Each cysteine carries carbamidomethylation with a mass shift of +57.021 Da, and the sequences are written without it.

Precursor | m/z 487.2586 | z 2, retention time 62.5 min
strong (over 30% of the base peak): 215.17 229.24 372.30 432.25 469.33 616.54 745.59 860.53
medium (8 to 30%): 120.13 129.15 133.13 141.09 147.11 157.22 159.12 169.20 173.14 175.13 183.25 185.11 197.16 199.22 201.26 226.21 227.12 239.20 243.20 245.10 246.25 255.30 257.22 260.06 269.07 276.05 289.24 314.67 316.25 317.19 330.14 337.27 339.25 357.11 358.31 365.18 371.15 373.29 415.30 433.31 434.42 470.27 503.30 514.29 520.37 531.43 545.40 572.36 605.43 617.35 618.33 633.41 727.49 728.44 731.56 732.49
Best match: LDEALWAR 0.90
Calculated monoisotopic mass: 972.5029 Da | Intensity explained: 39% | Bond coverage: 7 of 7 | Measured neutral mass: 972.503 Da | Residues the ladder does not order: none
Marked peaks: 175.13 y1, 432.25 y3, 545.40 y4, 616.54 y5, 745.59 y6, 860.53 y7, 229.24 b2, 358.31 b3, 728.44 b6, 157.22 y1-H2O, 415.30 y3-NH3, 201.26 a2, 330.14 a3, 159.12 immonium W, 433.31 y3 iso1, 617.35 y5 iso1

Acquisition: The protease used was trypsin. Fragmentation: HCD. Fragment tolerance: 0.5 m/z.